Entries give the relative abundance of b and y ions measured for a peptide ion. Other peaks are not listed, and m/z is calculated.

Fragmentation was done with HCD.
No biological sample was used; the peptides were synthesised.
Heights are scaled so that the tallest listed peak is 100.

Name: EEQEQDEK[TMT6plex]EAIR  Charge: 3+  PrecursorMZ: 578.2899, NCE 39
mz: 175.119 rel: 44.0 label: y1
mz: 259.092 rel: 9.0 label: b2
mz: 288.203 rel: 17.0 label: y2
mz: 359.240 rel: 28.0 label: y3
mz: 387.151 rel: 3.0 label: b3
mz: 423.274 rel: 36.0 label: y5++
mz: 487.795 rel: 75.0 label: y6++
mz: 545.309 rel: 100.0 label: y7++
mz: 609.338 rel: 78.0 label: y8++
mz: 673.859 rel: 87.0 label: y9++
mz: 737.889 rel: 37.0 label: y10++
mz: 802.410 rel: 8.0 label: y11++

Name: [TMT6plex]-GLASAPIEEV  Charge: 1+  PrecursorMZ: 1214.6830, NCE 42
mz: 118.086 rel: 3.0 label: y1
mz: 247.129 rel: 1.0 label: y2
mz: 287.192 rel: 70.0 label: b1
mz: 400.276 rel: 91.0 label: b2
mz: 471.313 rel: 100.0 label: b3
mz: 558.345 rel: 94.0 label: b4
mz: 629.382 rel: 23.0 label: b5
mz: 726.435 rel: 4.0 label: b6
mz: 839.519 rel: 1.0 label: b7
mz: 968.561 rel: 1.0 label: b8

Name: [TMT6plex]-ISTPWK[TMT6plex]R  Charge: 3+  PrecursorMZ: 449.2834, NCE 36
mz: 175.119 rel: 100.0 label: y1
mz: 266.692 rel: 4.8 label: y2++
mz: 343.254 rel: 36.9 label: b1
mz: 359.732 rel: 1.2 label: y3++
mz: 408.258 rel: 22.6 label: y4++
mz: 430.286 rel: 45.2 label: b2
mz: 458.782 rel: 6.0 label: y5++
mz: 502.298 rel: 34.5 label: y6++
mz: 531.334 rel: 88.1 label: b3
mz: 586.366 rel: 47.6 label: b6++
mz: 718.456 rel: 2.4 label: y3
mz: 814.466 rel: 8.3 label: b5
mz: 815.509 rel: 15.5 label: y4
mz: 916.557 rel: 2.4 label: y5
mz: 1003.589 rel: 13.1 label: y6